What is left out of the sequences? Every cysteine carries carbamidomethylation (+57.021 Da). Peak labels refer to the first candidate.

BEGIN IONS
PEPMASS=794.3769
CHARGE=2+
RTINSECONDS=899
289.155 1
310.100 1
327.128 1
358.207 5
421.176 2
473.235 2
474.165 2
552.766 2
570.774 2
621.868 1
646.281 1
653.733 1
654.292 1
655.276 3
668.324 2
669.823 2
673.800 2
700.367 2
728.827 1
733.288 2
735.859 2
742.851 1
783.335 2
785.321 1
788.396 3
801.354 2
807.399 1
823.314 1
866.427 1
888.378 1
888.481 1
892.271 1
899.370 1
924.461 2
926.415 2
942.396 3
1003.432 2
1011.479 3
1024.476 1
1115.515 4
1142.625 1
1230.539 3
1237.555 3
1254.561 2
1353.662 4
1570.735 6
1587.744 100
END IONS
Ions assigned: 358.21 (y3) | 473.24 (y4) | 646.28 (b6-H2O) | 668.32 (y12-H2O^2) | 700.37 (y6) | 783.34 (b7-H2O) | 801.35 (b7) | 888.38 (b8) | 924.46 (y8) | 1011.48 (y9) | 1115.52 (b10) | 1230.54 (b11) | 1237.56 (y11-NH3) | 1254.56 (y11) | 1353.66 (y12) | 1587.74 (prec)
Likeliest peptide: AYVDQSHSNIDPNK
Est. probability: 99%
PTMs: none; Molecular formula: C67H102N20O25; Monoisotopic mass: 1586.7325 Da; Intensity explained: 71%; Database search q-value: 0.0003; Protein's organism: Flavobacterium johnsoniae; Cleavage: one end was not made by the enzyme

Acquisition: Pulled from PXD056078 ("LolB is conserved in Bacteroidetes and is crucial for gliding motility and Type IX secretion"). The sample was taken from Flavobacterium johnsoniae. Enzymatic digestion was performed using trypsin. The mass spectrometer was timsTOF Pro.